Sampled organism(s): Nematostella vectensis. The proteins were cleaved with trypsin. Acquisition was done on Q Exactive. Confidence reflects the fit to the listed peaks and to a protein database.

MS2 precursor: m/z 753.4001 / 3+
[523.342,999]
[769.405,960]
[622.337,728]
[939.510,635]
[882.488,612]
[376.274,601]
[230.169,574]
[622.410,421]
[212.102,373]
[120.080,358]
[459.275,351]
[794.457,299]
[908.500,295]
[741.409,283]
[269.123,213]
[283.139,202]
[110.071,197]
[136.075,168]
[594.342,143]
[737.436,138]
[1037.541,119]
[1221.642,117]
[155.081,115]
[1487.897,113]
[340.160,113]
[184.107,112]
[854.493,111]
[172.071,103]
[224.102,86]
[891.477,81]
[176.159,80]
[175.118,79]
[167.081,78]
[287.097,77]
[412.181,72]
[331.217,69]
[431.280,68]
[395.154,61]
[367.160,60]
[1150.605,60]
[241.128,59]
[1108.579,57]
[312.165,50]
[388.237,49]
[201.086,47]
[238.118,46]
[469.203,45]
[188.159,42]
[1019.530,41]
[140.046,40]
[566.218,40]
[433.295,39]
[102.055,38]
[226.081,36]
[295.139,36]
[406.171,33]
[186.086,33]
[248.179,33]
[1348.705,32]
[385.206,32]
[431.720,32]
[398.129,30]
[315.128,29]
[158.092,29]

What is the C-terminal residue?
That is lysine (K).

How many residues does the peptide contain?
The peptide is 17 residues long.

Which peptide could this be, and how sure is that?
[+229.1629]-TGAYFLGPNAENGN[+0.9840]VFK[+229.1629]
Probability: 99%
Could also be: none

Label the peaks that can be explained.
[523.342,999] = y2
[769.405,960] = b5
[622.337,728] = b4
[939.510,635] = b7
[882.488,612] = b6
[376.274,601] = y1
[230.169,574] = cleaved tag
[622.410,421] = y3
[212.102,373] = int(PN)
[120.080,358] = imm. F
[459.275,351] = b3
[794.457,299] = y5
[908.500,295] = y6
[741.409,283] = a5
[269.123,213] = int(GPN)
[283.139,202] = int(PNA)
[110.071,197] = n/a
[136.075,168] = imm. Y
[594.342,143] = a4
[737.436,138] = y4
[1037.541,119] = y7
[1221.642,117] = b10
[155.081,115] = int(GP)
[1487.897,113] = n/a
[340.160,113] = int(GPNA)
[184.107,112] = int(PN-CO)
[854.493,111] = a6
[172.071,103] = int(NG)
[224.102,86] = n/a
[891.477,81] = y6-NH3
[176.159,80] = n/a
[175.118,79] = n/a
[167.081,78] = n/a
[287.097,77] = int(NGN[+0.9840])
[412.181,72] = int(PNAE)
[331.217,69] = b1
[431.280,68] = a3
[395.154,61] = n/a
[367.160,60] = n/a
[1150.605,60] = b9
[241.128,59] = n/a
[1108.579,57] = y8
[312.165,50] = n/a
[388.237,49] = b2
[201.086,47] = int(AE)
[238.118,46] = n/a
[469.203,45] = n/a
[188.159,42] = n/a
[1019.530,41] = y7-H2O
[140.046,40] = n/a
[566.218,40] = n/a
[433.295,39] = n/a
[102.055,38] = imm. E
[226.081,36] = n/a
[295.139,36] = n/a
[406.171,33] = n/a
[186.086,33] = int(NA)
[248.179,33] = n/a
[1348.705,32] = n/a
[385.206,32] = n/a
[431.720,32] = n/a
[398.129,30] = n/a
[315.128,29] = int(NAE)
[158.092,29] = int(NA-CO)